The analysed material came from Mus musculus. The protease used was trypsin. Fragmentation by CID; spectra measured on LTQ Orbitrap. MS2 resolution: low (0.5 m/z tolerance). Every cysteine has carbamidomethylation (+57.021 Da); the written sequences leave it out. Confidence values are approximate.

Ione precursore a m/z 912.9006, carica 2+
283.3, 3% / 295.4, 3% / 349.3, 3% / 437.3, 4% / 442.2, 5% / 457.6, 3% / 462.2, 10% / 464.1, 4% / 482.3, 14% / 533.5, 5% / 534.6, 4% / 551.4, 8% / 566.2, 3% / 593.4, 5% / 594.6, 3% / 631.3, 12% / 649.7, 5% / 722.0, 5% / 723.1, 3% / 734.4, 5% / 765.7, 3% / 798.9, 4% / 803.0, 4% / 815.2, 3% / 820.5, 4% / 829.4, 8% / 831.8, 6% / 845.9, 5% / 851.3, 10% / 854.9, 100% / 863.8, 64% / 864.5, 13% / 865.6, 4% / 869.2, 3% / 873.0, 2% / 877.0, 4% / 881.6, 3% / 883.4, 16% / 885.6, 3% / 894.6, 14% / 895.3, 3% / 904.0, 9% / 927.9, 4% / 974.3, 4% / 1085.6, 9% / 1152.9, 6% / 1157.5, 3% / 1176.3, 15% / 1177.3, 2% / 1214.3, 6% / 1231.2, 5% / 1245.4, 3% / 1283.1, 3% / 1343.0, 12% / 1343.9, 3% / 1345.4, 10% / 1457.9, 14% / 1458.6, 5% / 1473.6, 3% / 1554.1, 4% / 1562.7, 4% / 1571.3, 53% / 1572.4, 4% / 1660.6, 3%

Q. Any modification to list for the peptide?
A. Yes. Present: phosphorylation on S5.

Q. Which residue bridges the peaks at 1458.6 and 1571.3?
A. Subtraction gives 112.7, which matches the residue mass of leucine or isoleucine (L/I) (113.1).

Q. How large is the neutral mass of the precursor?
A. Take the m/z, subtract 1.00728, multiply what remains by 2, and you get 1823.787 Da.

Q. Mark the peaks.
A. {"462.2": "y4+", "593.4": "y5+ +M", "851.3": "y7+ +EE", "1176.3": "y10+ +PEV", "1458.6": "y12+ +DS[Phospho]", "1571.3": "y13+ +L", "482.3": "b4+", "974.3": "b8+", "1245.4": "y11-H3PO4+", "1473.6": "y13-H3PO4+", "349.3": "b3-H2O+", "464.1": "b4-H2O+", "551.4": "b5-H3PO4+", "631.3": "b5-H2O+", "1085.6": "b9-H2O+", "1345.4": "b11-H2O+", "1660.6": "b14-H2O+", "863.8": "prec-H3PO4++", "904.0": "prec-H2O++", "1177.3": "y10+ iso1", "1572.4": "y13+ iso1"}

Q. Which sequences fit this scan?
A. RPLDS[Phospho]PEVEEMPSMK
Est. probability: 99%
Runners-up: none

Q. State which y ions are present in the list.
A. y4, y5, y7, y10, y12 and y13.

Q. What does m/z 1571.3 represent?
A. m/z 1571.3: y13+, the last 13 residues (LDSPEVEEMPSMK), charge 1+.